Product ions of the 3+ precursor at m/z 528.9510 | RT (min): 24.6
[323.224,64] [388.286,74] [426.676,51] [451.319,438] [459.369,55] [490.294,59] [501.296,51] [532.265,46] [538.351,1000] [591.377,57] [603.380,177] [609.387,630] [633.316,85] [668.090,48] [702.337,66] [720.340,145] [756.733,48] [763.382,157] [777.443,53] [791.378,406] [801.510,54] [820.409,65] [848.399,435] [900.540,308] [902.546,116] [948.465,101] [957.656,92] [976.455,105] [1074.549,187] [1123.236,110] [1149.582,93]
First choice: NNRFTSAGQASK(tmtpro) [confident]
Modified residues: a TMTpro tag on K12; Calculated monoisotopic mass: 1583.8341 Da; Matched intensity: 69%; Bonds covered: 7 of 11; Organism: Homo sapiens; Measured neutral mass: 1583.831 Da; Order not shown by the fragments: N1-F4, T5-S6
Peak labels:
y_1	451.319
b_4	532.265
y_2	538.351
y_3-H2O	591.377
y_3	609.387
b_6-H2O	702.337
b_6	720.340
a_7	763.382
y_5-NH3	777.443
b_7	791.378
a_8	820.409
b_8	848.399
a_9	948.465
b_9	976.455

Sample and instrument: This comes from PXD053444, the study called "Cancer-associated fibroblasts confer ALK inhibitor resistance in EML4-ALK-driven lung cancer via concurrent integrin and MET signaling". The sample analysed here came from Homo sapiens. Recorded for this sample: run type: fraction series; extract: whole proteome (no phospho-enrichment); tmt channels: vehicle (DMSO) or ALK inhibitor (AL1), monoculture or coculture with fibroblasts, 4 replicates each; fraction: 09. Proteolytic enzyme: trypsin. Instrument = Q Exactive.